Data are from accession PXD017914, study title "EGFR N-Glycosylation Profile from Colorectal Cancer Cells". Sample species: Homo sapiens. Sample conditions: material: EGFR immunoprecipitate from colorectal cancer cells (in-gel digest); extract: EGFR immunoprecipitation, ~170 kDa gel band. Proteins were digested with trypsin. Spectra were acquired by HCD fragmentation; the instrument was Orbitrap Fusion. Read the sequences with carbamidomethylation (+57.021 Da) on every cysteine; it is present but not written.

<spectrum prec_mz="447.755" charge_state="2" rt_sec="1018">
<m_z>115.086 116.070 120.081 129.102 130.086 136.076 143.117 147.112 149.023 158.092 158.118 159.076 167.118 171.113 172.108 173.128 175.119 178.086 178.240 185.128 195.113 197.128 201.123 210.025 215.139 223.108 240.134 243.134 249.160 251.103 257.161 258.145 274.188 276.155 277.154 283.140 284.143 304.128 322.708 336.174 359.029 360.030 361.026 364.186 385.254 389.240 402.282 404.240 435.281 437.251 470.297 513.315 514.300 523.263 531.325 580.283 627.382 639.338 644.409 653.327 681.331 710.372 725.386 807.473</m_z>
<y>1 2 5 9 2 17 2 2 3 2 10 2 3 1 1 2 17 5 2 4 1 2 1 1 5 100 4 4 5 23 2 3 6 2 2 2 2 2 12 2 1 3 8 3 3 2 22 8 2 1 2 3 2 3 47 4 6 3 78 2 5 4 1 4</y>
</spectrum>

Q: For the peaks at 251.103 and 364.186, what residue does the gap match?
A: The spacing comes out at 113.083. That corresponds to leucine or isoleucine (L/I), residue mass 113.084.

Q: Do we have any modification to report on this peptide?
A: No, nothing to report.

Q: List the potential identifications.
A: {"SYLEKVR": 0.90, "SYIEKVR": 0.05}

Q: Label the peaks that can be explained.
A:
mz,ion
223.108,a2
644.409,y5
531.325,y4
251.103,b2
402.282,y3
175.119,y1
136.076,Y immonium
322.708,y5++
404.240,y6++
274.188,y2
627.382,y5-NH3
249.160,int. YL-CO
215.139,int. LE-CO
243.134,int. LE
240.134,int. EK-H2O
807.473,y6
513.315,y4-H2O
258.145,int. EK
385.254,y3-NH3
364.186,b3
158.092,y1-NH3
257.161,y2-NH3
514.300,y4-NH3
277.154,int. YL
470.297,int. LEKV

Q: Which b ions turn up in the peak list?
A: b2 and b3.